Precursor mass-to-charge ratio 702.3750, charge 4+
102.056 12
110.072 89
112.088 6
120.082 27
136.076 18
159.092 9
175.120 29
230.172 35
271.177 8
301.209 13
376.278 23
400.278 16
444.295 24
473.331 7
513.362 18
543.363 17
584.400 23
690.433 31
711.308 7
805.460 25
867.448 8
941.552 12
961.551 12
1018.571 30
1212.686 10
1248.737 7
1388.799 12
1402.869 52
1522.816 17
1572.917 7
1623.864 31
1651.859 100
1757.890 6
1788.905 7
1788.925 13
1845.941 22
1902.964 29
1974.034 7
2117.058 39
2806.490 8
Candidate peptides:
  [+229.1629]-AVLAIEDDRFYEHGGVDFVGVLR (confidence 0.99)
Modifications: a TMT 6/10/11-plex tag on the N-terminus
Theoretical neutral mass: 2805.4653 Da
Bonds covered: 16 of 22
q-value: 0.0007
Ion assignments: {"b12": 1651.859, "Imm-H": 110.072, "b17": 2117.058, "intact tag": 230.172, "a12": 1623.864, "y6": 690.433, "y10": 1018.571, "y1": 175.120, "b15": 1902.964, "Imm-F": 120.082, "y7": 805.460, "y4": 444.295, "b4": 584.400, "b14": 1845.941, "Imm-Y": 136.076, "b3": 513.362, "b11": 1522.816, "y5": 543.363, "b2": 400.278, "b1": 301.209, "b7": 941.552, "Imm-E": 102.056, "y9": 961.551, "b9": 1212.686, "parent": 2806.490, "y2-NH3": 271.177, "y15-NH3^2": 867.448, "b13": 1788.905, "Imm-R-NH3": 112.088}

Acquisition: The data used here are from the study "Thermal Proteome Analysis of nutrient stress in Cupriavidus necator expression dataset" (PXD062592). Sample: Cupriavidus necator H16. Recorded for this sample: strain: H16; material: cells. Proteolysis: trypsin. Acquisition was done on Q Exactive. Multiply charged fragments may be listed at their singly charged m/z, since the data were charge-deconvoluted.